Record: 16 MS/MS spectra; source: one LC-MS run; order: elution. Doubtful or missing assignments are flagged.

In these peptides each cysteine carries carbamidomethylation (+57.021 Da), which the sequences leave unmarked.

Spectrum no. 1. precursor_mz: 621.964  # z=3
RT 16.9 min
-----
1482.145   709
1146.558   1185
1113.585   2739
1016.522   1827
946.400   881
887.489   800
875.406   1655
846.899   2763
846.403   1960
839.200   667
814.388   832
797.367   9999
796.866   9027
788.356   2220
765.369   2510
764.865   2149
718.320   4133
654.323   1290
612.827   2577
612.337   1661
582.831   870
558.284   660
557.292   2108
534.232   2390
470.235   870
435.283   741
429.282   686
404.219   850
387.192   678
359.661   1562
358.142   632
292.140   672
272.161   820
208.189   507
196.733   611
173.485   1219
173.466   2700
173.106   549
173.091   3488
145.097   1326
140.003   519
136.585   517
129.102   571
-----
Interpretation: TAVPGHVQQGGNPSPM(+15.99)DR
Probability: 90%
Explained intensity: 64%; From protein: ATP-dependent 6-phosphofructokinase (pfk1, B6JW37); Order taken from the database: T1-A2, P4-Q9, G10-N12, P13-S14, P15-R18
Ion assignments:
797.367  y15 2+ isotope
796.866  y15 2+
718.320  y6
173.091  b2
846.899  y16 2+ isotope
765.369  y15-CH4SO 2+ isotope
534.232  y4
788.356  y15-NH3 2+
764.865  y15-CH4SO 2+
846.403  y16 2+
359.661  y6 2+
145.097  a2
654.323  y6-CH4SO
1146.558  b12
946.400  y9
470.235  y4-CH4SO
272.161  b3
292.140  internal PGH

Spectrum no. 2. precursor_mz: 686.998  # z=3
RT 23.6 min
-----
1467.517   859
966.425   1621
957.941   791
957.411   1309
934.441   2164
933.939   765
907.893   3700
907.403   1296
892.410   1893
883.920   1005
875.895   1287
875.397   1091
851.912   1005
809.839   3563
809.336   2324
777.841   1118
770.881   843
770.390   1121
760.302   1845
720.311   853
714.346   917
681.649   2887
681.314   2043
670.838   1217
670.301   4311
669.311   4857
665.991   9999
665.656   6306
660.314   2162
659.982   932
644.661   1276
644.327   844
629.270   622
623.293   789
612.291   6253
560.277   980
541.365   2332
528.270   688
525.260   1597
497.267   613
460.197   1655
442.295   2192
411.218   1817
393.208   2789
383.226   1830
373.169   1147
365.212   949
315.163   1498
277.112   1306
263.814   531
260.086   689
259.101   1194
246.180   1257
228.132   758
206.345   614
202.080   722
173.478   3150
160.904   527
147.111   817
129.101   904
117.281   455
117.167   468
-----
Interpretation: KM(+15.99)EDLSPSTHNM(+15.99)DVPVVK
Probability: 90%
Explained intensity: 41%; From protein: Eukaryotic translation initiation factor 5A (tif51, B6K1S7); Order taken from the database: K1-M2, E3-D4, L5-S6, P7-D13, P15-V16
Ion assignments:
665.991  p-CH4SO 3+ isotope
665.656  p-CH4SO 3+
809.839  b14 2+ isotope
681.649  p-NH3 3+ isotope
393.208  y7-H2O 2+
541.365  y5
809.336  b14 2+
442.295  y4
681.314  p-NH3 3+
892.410  y16 2+
957.411  y17-NH3 2+
907.403  b16 2+
246.180  y2
770.390  y14 2+
883.920  y16-NH3 2+
129.101  y1-H2O
720.311  b6
147.111  y1

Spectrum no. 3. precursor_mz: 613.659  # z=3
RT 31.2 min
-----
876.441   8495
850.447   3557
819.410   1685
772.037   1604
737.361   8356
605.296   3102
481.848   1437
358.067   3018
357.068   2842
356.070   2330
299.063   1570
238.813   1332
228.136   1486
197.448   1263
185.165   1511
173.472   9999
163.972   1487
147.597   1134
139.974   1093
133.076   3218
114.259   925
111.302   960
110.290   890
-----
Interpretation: AAHDGSVVIIGGGDTATVAK
Probability: 60%
Other candidates: something else 40%
Ion assignments:
876.441  y10
737.361  b8
850.447  b9
819.410  y9
228.136  internal IGG

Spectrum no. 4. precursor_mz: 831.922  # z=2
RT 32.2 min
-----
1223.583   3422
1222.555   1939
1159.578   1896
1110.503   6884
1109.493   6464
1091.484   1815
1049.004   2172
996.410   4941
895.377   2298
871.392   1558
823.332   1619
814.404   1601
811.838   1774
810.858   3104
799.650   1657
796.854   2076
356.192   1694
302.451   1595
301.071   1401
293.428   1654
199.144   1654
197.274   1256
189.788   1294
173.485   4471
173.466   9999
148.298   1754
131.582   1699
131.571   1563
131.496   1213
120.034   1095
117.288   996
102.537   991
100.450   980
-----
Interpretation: VVNQLLTEM(+15.99)DGVNSK
Probability: 90%
Explained intensity: 34%; From protein: AAA family ATPase Cdc48 (cdc48, B6K3Z7); Order taken from the database: N3-L5, E8-D10, G11-K15
Ion assignments:
1110.503  y10 isotope
1109.493  y10
996.410  y9
895.377  y8
1159.578  b10
1091.484  y10-H2O
356.192  internal NQL
199.144  b2

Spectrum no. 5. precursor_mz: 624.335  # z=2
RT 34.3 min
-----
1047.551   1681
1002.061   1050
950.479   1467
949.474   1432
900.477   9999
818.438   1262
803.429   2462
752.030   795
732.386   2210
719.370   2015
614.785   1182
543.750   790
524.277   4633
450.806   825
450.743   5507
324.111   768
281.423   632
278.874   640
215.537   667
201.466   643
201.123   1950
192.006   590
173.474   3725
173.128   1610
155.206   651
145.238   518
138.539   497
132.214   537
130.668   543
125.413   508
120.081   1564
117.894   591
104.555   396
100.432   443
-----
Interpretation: SIFPAGTVSGSPK
Probability: 90%
Explained intensity: 58%; From protein: anthranilate synthase (trp3, B6K2N8); Order taken from the database: S1-I2, G6-K13
Ion assignments:
900.477  y10
450.743  y10 2+
524.277  y11 2+
803.429  y9
732.386  y8
201.123  b2
1047.551  y11
173.128  a2
120.081  immonium F

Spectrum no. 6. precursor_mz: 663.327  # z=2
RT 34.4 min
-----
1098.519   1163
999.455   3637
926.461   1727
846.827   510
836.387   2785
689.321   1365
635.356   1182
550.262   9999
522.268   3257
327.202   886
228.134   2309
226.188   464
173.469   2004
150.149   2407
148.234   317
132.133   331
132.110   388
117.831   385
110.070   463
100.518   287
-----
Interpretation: LNVYFNEANGGK
Probability: 90%
Explained intensity: 34%; From protein: Tubulin beta chain (nda3, B6K5M7); Order taken from the database: L1-N2, N6-K12
Ion assignments:
999.455  y9
836.387  y8
228.134  b2
689.321  y7
1098.519  y10
327.202  b3

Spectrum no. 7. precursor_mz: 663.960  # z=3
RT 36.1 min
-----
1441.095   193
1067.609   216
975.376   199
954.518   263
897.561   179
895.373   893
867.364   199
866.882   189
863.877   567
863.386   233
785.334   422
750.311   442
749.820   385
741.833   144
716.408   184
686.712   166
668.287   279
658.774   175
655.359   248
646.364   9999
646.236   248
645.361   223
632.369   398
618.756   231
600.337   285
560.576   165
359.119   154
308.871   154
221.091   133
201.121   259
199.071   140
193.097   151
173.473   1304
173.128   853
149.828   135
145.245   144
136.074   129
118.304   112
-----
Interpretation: SLGYAYVNFHNM(+15.99)EDGEK
Probability: 90%
Explained intensity: 18%; From protein: Polyadenylate-binding protein (pabp, B6K6T8); Order taken from the database: S1-L2, N8-F9, H10-K17
Ion assignments:
895.373  y15 2+
173.128  a2
785.334  y13 2+
749.820  y12 2+
668.287  y11 2+
201.121  b2
618.756  y10 2+
975.376  y8
866.882  y14 2+
136.074  immonium Y

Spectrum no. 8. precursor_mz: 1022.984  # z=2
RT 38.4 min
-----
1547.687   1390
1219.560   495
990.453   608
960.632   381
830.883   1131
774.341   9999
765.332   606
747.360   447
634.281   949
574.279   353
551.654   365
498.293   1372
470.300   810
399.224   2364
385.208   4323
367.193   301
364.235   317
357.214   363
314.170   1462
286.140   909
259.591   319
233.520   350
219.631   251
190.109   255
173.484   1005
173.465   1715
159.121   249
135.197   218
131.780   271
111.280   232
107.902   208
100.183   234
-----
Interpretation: VDVAIPCATQNEISGDEAR
Probability: 90%
Explained intensity: 80%; From protein: Glutamate dehydrogenase (gdh1, B6K3S5); Order taken from the database: V1-V3, P6-A8, T9-Q10, N11-E12, S14-R19
Ion assignments:
774.341  y14 2+
385.208  b4
399.224  internal DVAI
314.170  b3
1547.687  y14
498.293  b5
830.883  y15 2+
634.281  y6
286.140  internal DVA
470.300  a5
990.453  y9
765.332  y14-H2O 2+
1219.560  y11
747.360  y7
357.214  a4
367.193  b4-H2O

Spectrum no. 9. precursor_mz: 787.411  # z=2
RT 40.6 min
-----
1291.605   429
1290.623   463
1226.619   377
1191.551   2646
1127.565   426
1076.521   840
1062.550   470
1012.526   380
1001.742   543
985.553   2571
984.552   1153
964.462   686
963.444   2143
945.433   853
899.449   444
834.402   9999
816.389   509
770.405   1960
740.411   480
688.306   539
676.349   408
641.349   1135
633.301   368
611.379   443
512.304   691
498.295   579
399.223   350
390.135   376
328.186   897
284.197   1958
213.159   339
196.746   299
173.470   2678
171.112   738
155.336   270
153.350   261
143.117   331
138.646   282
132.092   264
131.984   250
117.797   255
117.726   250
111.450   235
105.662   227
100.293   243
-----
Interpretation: AVLVDLEPGTM(+15.99)DAVK
Probability: 90%
Explained intensity: 63%; From protein: Tubulin beta chain (nda3, B6K5M7); Order taken from the database: A1-V2, P8-K15
Ion assignments:
834.402  y8
1191.551  y11
963.444  y9
770.405  y8-CH4SO
284.197  b3
328.186  internal LVD
945.433  y9-H2O
1076.521  y10
171.112  b2
498.295  b5
816.389  y8-H2O
740.411  b7
1290.623  y12
899.449  y9-CH4SO
611.379  b6
1012.526  y10-CH4SO
1226.619  y12-CH4SO
213.159  internal VL
143.117  a2

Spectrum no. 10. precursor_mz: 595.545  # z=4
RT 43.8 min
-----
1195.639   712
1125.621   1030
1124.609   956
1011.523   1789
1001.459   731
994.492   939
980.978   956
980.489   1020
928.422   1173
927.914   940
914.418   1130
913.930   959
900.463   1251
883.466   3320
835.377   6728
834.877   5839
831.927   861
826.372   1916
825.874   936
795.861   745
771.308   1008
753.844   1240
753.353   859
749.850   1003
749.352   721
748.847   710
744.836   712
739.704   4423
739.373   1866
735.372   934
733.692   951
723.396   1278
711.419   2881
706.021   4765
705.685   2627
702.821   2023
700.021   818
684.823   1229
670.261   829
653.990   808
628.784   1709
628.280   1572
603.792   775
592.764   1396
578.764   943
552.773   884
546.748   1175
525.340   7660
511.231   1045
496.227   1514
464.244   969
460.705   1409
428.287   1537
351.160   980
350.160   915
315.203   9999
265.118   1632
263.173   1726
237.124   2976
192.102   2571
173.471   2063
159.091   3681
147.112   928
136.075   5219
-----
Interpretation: YTGVCHTDLHALQGDWPLPAK
Probability: 99%
Explained intensity: 73%; From protein: alcohol dehydrogenase (SJAG_01414, B6K422); Order taken from the database: G3-D8, L9-H10, G14-D15, P19-A20
Ion assignments:
315.203  y3
525.340  y5
835.377  b15 2+ isotope
834.877  b15 2+
136.075  immonium Y
706.021  y19 3+ isotope
739.704  y20 3+ isotope
159.091  immonium W
883.466  y8
237.124  a2
711.419  y6
705.685  y19 3+
826.372  b15-NH3 2+
739.373  y20 3+
1011.523  y9
263.173  y5 2+
628.784  b11 2+ isotope
265.118  b2
628.280  b11 2+
428.287  y4
592.764  b10 2+
723.396  y13 2+
684.823  b12 2+
928.422  b16 2+ isotope
1125.621  y10 isotope
749.850  b13 2+ 2nd isotope
1124.609  y10
927.914  b16 2+
994.492  y9-NH3
825.874  b15-H2O 2+
147.112  y1
749.352  b13 2+ isotope
1195.639  y11
748.847  b13 2+

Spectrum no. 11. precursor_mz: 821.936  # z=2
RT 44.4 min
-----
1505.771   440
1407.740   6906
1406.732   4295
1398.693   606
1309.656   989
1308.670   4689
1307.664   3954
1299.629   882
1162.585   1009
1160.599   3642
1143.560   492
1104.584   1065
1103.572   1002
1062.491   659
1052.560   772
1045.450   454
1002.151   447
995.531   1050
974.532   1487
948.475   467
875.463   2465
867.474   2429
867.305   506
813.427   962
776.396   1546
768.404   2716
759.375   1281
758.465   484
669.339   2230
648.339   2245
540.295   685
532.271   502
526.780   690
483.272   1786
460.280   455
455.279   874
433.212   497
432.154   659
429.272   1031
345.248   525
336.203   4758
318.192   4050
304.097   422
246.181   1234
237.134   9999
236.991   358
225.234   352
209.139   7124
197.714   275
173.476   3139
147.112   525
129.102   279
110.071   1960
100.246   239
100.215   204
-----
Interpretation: HVVFGEVVQGMDVVK
Probability: 99%
Explained intensity: 86%; From protein: Peptidyl-prolyl cis-trans isomerase (ppi1, B6JYP9); Order taken from the database: H1-V2
Ion assignments:
237.134  b2
209.139  a2
1407.740  y13 isotope
336.203  b3
1308.670  y12 isotope
1406.732  y13
318.192  b3-H2O
1307.664  y12
1160.599  y11
768.404  b7
875.463  y8
867.474  b8
648.339  y6
669.339  b6
110.071  immonium H
483.272  b4
776.396  y7
974.532  y9
759.375  y7-NH3
246.181  y2
1104.584  y10 isotope
995.531  b9
1103.572  y10
813.427  p-NH3 2+
455.279  a4
1052.560  b10
526.780  b10 2+
540.295  b5
432.154  internal QGMD
345.248  y3
147.112  y1
1143.560  y11-NH3
460.280  y4
304.097  internal GMD
129.102  y1-H2O

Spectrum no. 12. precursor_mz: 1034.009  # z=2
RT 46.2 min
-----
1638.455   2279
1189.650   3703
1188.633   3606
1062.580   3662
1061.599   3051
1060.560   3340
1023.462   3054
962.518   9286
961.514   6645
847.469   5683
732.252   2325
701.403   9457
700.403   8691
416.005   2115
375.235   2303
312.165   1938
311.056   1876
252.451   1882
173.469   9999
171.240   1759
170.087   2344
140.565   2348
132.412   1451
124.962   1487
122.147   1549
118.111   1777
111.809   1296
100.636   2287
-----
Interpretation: YINEGNSTGAVNFPEVSLR
Probability: 90%
Explained intensity: 30%; From protein: phosphoglycerate dehydrogenase (ser3, B6K248); Order taken from the database: Y1-T8, G9-A10, P14-V16, S17-R19
Ion assignments:
700.403  y6
961.514  y8
847.469  y7
1188.633  y11
1060.560  y9
375.235  y3

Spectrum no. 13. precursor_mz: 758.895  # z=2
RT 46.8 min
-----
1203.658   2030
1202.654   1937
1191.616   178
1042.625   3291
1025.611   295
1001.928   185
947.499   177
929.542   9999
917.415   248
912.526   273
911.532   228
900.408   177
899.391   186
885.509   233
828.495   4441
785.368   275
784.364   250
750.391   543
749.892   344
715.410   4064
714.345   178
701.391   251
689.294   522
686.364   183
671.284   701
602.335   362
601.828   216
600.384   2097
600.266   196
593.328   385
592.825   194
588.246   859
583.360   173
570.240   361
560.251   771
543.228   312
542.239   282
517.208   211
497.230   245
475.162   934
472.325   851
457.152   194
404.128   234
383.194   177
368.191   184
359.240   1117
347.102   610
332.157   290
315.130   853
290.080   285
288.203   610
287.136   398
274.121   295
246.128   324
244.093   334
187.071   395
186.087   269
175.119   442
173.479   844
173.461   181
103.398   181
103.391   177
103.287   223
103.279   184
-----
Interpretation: AGGECLTLDQLALR
Probability: 99%
Explained intensity: 85%; Order taken from the database: A1-G3
Ion assignments:
929.542  y8
828.495  y7
715.410  y6
1042.625  y9
600.384  y5
1203.658  y10 isotope
1202.654  y10
359.240  y3
475.162  b5
588.246  b6
315.130  b4
472.325  y4
560.251  a6
671.284  b7-H2O
288.203  y2
347.102  internal GEC
750.391  p-H2O 2+ isotope
689.294  b7
175.119  y1
287.136  a4
187.071  internal GE
570.240  b6-H2O
749.892  p-H2O 2+
244.093  internal DQ
246.128  internal CL-CO
274.121  internal CL
290.080  internal EC
186.087  b3
784.364  b8-H2O
911.532  y8-H2O
601.828  y10 2+
592.825  y10-H2O 2+
457.152  b5-H2O
899.391  b9-H2O
583.360  y5-NH3

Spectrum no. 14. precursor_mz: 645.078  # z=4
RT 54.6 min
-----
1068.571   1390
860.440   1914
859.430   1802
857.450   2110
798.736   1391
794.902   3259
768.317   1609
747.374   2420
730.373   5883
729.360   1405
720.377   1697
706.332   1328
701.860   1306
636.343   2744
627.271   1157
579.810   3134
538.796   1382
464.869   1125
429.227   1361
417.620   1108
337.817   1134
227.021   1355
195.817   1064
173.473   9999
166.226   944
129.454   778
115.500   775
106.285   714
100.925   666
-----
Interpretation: VINDTFGIEEGLMTTVHATTATQK
Probability: 90%
Explained intensity: 46%; Order taken from the database: V1-G7, L12-M13, T14-V16, A18-K24
Ion assignments:
730.373  y14 2+
794.902  y15 2+
579.810  y11 2+
747.374  b7
857.450  y8
860.440  b8
859.430  y16 2+
720.377  y7
729.360  b7-H2O
429.227  y8 2+
701.860  y13 2+

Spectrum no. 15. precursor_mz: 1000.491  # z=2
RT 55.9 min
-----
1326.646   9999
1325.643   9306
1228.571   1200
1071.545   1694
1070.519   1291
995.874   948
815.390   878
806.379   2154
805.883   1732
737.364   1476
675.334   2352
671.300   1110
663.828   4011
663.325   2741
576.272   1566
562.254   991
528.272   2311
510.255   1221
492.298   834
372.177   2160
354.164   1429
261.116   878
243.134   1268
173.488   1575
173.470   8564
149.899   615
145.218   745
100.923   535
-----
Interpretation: EIEVGFPSASQTDFAFVR
Probability: 90%
Explained intensity: 67%; From protein: 2-isopropylmalate synthase (leu3, B6K1B6); Order taken from the database: E1-I2, V4-G5, P7-A9, S10-F14, A15-R18
Ion assignments:
1326.646  y12 isotope
1325.643  y12
663.828  y12 2+ isotope
663.325  y12 2+
675.334  b6
528.272  b5
372.177  b3
806.379  y15-NH3 2+
737.364  y6-NH3
354.164  b3-H2O
1070.519  y9
243.134  b2
510.255  b5-H2O
1228.571  b12-H2O
492.298  y4

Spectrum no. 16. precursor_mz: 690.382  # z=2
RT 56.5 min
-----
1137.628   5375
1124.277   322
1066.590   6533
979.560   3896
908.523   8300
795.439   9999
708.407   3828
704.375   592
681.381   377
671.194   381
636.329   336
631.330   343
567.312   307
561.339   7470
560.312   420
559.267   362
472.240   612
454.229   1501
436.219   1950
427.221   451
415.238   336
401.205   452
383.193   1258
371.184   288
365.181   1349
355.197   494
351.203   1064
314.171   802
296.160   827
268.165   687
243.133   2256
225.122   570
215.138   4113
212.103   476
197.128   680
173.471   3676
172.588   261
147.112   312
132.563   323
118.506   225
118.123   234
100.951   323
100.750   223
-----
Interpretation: ELASALSFPIGFK
Probability: 99%
Explained intensity: 82%; From protein: Phospho-2-dehydro-3-deoxyheptonate aldolase (aro3, B6JV24); Order taken from the database: E1-L2, P9-I10, G11-F12
Ion assignments:
795.439  y7
908.523  y8
561.339  y5
1066.590  y10
1137.628  y11
215.138  a2
979.560  y9
708.407  y6
243.133  b2
454.229  b5-H2O
383.193  b4-H2O
351.203  y3
296.160  b3-H2O
314.171  b3
268.165  internal PIG
472.240  b5
225.122  b2-H2O
401.205  b4
560.312  y11-H2O 2+
681.381  p-H2O 2+
147.112  y1
567.312  b6-H2O

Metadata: Material from Schizosaccharomyces japonicus was analysed. Experimental condition: material: vegetative cells; genotype: Pab2-TurboID fusion; treatment: bait: Pab2-TurboID proximity labeling; extract: streptavidin enrichment of biotinylated proteins. Digestion enzyme: trypsin. Spectra from Orbitrap Fusion, fragmentation method HCD.